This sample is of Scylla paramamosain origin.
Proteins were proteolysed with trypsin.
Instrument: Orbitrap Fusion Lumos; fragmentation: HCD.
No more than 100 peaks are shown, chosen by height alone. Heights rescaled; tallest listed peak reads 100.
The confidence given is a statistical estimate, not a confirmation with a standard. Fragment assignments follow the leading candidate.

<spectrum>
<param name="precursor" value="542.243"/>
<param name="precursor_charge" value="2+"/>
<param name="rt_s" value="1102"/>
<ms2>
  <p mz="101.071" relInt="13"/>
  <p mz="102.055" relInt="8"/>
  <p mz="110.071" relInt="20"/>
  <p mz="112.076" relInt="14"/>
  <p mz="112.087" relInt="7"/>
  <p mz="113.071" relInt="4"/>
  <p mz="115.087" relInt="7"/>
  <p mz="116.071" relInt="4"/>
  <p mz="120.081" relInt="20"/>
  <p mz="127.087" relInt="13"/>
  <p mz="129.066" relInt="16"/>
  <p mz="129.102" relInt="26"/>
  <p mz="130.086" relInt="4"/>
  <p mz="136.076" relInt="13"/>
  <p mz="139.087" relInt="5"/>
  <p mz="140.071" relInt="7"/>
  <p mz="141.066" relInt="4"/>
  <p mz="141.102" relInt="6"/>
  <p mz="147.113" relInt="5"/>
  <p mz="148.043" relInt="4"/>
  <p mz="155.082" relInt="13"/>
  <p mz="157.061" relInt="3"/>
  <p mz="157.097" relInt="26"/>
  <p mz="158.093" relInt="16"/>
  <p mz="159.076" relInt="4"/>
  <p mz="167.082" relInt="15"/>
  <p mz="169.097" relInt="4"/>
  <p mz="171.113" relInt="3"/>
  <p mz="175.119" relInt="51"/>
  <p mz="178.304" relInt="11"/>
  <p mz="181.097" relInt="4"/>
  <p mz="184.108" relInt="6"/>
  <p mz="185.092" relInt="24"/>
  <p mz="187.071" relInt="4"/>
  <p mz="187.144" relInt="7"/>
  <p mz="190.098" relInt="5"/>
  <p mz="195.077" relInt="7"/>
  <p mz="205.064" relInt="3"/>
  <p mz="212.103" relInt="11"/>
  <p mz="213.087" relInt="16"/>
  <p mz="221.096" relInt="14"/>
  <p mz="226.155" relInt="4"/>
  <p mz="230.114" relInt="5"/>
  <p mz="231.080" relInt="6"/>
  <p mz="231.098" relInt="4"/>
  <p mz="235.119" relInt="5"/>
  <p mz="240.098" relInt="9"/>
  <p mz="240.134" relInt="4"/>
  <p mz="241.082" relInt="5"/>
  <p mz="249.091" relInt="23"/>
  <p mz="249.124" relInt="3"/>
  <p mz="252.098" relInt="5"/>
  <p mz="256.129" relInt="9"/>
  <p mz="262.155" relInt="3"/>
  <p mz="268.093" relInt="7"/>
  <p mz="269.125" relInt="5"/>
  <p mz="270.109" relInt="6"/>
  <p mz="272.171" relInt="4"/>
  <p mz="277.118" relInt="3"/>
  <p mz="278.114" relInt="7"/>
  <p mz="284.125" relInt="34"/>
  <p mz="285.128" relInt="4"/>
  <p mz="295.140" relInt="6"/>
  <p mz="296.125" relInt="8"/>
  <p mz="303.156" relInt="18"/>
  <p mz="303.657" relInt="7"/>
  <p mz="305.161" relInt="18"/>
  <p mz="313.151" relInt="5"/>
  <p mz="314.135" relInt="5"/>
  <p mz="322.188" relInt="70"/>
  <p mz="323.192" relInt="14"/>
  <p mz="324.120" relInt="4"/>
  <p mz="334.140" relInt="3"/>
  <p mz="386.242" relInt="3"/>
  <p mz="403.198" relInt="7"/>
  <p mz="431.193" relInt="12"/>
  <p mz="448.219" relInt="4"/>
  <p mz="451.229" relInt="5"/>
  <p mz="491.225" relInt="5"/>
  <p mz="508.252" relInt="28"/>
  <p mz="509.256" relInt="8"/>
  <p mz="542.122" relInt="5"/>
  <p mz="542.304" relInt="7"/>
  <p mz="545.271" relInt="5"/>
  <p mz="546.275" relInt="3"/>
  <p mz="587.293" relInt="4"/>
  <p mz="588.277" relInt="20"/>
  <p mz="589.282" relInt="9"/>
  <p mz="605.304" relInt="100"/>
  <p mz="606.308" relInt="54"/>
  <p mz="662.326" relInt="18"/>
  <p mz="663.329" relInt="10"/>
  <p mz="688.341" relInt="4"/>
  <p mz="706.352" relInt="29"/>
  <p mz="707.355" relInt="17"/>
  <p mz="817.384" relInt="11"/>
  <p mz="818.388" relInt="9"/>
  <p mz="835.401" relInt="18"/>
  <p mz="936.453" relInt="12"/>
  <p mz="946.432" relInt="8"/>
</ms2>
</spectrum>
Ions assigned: 175.12 = y1 | 322.19 = y2 | 451.23 = y3 | 508.25 = y4 | 605.30 = y5 | 303.16 = y5(2+) | 706.35 = y6 | 835.40 = y7 | 249.09 = b2 | 158.09 = y1-17 | 305.16 = y2-17 | 491.23 = y4-17 | 587.29 = y5-18 | 588.28 = y5-17 | 688.34 = y6-18 | 817.38 = y7-18 | 185.09 = b2-64 | 231.08 = b2-18 | 314.14 = b3-64 | 221.10 = a2 | 127.09 = int. PG-28 | 155.08 = int. PG | 159.08 = int. GE-28 | 187.07 = int. GE | 213.09 = int. TQ(deam)-18 | 231.10 = int. TQ(deam) | 249.12 = int. EF-28 | 256.13 = int. TPG | 277.12 = int. EF | 284.13 = int. PGE | 334.14 = int. GEF | 431.19 = int. PGEF | 102.06 = imm E | 112.09 = imm R-17 | 120.08 = imm F | 285.13 = int. PGE iso1 | 303.66 = y5(2+) iso1 | 323.19 = y2 iso1 | 509.26 = y4 iso1 | 589.28 = y5-17 iso1 | 606.31 = y5 iso1 | 707.36 = y6 iso1 | 818.39 = y7-18 iso1
Top candidate: M(ox)TQ(deam)TPGEFR (almost certain, 99%)
Mods: oxidation on M1 and deamidation on Q3 | Molecular formula: C45H70N12O17S | Monoisotopic mass: 1082.4703 Da | Share of listed intensity explained: 63% | Taxon: Scylla paramamosain | Measured neutral mass: 1082.471 Da